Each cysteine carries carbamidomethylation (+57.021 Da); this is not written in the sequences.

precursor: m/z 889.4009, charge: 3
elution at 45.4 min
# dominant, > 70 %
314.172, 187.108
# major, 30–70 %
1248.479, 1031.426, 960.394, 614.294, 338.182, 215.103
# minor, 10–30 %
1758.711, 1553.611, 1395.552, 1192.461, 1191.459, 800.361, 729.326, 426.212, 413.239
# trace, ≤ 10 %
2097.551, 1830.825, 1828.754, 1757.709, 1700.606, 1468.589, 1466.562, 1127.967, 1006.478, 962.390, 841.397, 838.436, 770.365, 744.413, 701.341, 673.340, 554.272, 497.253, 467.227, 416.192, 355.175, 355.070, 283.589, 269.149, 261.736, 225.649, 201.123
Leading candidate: DVVVPAWAAGFSAFGCACADFEYR
Estimated confidence: very strong, 99%
Other candidates: n/a
Calculated monoisotopic mass: 2665.1730 Da; Error: +3.0 ppm; Share of listed intensity explained: 84%; Residues the ladder does not order: D1-V2, P5-A8, G10-F11, Y23-R24
Fragment assignments: 314.172 [b3] | 187.108 [a2] | 1248.479 [y10] | 215.103 [b2] | 338.182 [y2] | 960.394 [y7] | 1031.426 [y8] | 614.294 [y4] | 1395.552 [y11] | 729.326 [y5] | 800.361 [y6] | 413.239 [b4] | 426.212 [internal-PAWA] | 1192.461 [y9+i] | 1758.711 [y15+i] | 1553.611 [y13] | 1191.459 [y9] | 355.175 [internal-PAW] | 497.253 [internal-PAWAA] | 1466.562 [y12] | 1757.709 [y15] | 1828.754 [y16] | 467.227 [y3] | 838.436 [b8] | 554.272 [internal-PAWAAG]

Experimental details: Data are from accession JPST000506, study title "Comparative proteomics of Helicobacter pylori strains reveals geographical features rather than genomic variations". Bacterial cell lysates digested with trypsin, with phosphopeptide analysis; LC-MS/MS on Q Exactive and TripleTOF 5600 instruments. Sample conditions: organism: Helicobacter pylori. Digestion was done with trypsin.